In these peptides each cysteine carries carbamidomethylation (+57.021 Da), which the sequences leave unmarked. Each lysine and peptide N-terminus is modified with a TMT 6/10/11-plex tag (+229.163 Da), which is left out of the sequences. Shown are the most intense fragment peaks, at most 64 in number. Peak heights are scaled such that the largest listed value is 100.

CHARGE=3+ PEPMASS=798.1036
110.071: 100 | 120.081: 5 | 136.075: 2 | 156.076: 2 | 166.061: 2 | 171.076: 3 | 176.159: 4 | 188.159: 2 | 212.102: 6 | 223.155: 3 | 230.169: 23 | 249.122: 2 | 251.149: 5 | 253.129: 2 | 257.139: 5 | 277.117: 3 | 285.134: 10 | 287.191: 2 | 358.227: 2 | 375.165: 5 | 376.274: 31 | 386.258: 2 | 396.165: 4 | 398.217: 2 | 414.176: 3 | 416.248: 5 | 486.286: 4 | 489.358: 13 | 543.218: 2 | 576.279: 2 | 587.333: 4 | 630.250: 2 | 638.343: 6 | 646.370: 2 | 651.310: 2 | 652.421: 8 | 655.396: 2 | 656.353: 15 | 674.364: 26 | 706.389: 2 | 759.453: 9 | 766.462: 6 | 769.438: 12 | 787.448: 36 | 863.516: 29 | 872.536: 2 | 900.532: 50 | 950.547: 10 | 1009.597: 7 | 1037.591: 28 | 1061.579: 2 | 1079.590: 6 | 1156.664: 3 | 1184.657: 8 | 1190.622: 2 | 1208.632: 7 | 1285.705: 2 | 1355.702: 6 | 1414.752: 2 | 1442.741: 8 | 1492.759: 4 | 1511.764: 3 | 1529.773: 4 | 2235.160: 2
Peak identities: 376.274 (y1), 489.358 (y2), 652.421 (y3), 766.462 (y4), 863.516 (y5), 950.547 (y6), 1079.590 (y7), 1208.632 (y8), 1355.702 (y9), 1492.759 (y10), 287.191 (b1), 358.227 (b2), 486.286 (b3), 587.333 (b4), 674.364 (b5), 787.448 (b6), 900.532 (b7), 1037.591 (b8), 1184.657 (b9), 1442.741 (b11), 1529.773 (b12), 1061.579 (y7-H2O), 1190.622 (y8-H2O), 656.353 (b5-H2O), 769.438 (b6-H2O), 1511.764 (b12-H2O), 646.370 (a5), 759.453 (a6), 872.536 (a7), 1009.597 (a8), 1156.664 (a9), 1414.752 (a11), 212.102 (internal PN), 223.155 (internal LH-CO), 249.122 (internal FE-CO), 251.149 (internal LH), 257.139 (internal HF-CO), 277.117 (internal FE), 285.134 (internal HF), 375.165 (internal PNY), 396.165 (internal HFE-H2O), 398.217 (internal LHF), 414.176 (internal HFE), 543.218 (internal HFEE), 110.071 (imm(H)), 120.081 (imm(F)), 136.075 (imm(Y)), 230.169 (tag ion)
First choice: GAQTSILHFEESPNYIK
Conf.: 0.99
Theoretical neutral mass: 2391.2840 Da | Error: +2.1 ppm | Protein match: Uncharacterized protein (NEMVEDRAFT_v1g226879, A7S667) | Protein positions: 124-140 | Protein's organism: Nematostella vectensis | Observed mass: 2391.289 Da | Order not fixed by the main ion series: none

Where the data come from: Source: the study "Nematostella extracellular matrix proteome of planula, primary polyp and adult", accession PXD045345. Derived from Nematostella vectensis. Experimental condition: material: decellularized mesoglea (extracellular matrix). Protease for the digest: trypsin. Source instrument: Q Exactive.